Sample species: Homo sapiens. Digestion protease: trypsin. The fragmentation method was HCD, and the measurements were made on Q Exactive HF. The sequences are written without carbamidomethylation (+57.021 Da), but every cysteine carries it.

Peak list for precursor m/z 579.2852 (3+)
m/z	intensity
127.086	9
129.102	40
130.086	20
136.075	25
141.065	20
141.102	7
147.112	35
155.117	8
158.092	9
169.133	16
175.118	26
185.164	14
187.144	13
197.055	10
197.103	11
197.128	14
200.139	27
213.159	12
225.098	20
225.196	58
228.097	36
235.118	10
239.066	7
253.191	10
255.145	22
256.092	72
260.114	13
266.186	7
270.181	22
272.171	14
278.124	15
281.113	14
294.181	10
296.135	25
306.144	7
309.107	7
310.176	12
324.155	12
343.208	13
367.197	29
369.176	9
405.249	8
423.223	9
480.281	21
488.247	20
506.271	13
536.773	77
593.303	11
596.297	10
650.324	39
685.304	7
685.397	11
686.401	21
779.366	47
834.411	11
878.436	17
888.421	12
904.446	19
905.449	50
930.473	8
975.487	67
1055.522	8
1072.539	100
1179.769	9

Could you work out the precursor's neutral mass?
From (m/z − 1.00728) × 3 we get 1734.834 Da.

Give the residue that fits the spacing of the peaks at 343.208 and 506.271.
The difference is 163.063, which corresponds to tyrosine (Y), residue mass 163.063.

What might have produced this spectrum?
* (+26)-NDIASHPPVEGSYAPR 90%

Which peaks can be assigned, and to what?
136.075 Imm-Y
141.065 b1
158.092 y1-NH3
169.133 internal PV-CO
175.118 y1
197.103 internal SH-CO
197.128 internal PV
225.098 internal SH
228.097 a2
235.118 internal HP
239.066 b2-NH3
255.145 y2-NH3
256.092 b2
272.171 y2
278.124 internal ASH-H2O
294.181 internal PPV
296.135 internal ASH
343.208 y3
369.176 b3
423.223 internal PPVE
488.247 y9^2+
506.271 y4
536.773 y10^2+
593.303 y5
596.297 y11-H2O^2+
650.324 y6
779.366 y7
878.436 y8
975.487 y9
1055.522 y10-NH3
1072.539 y10

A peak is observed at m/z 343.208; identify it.
The signal at m/z 343.208 corresponds to y3, namely the last 3 residues (APR), charge 1+.

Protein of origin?
Staphylococcal nuclease domain-containing protein 1 (SND1, Q7KZF4), residues 716 to 731.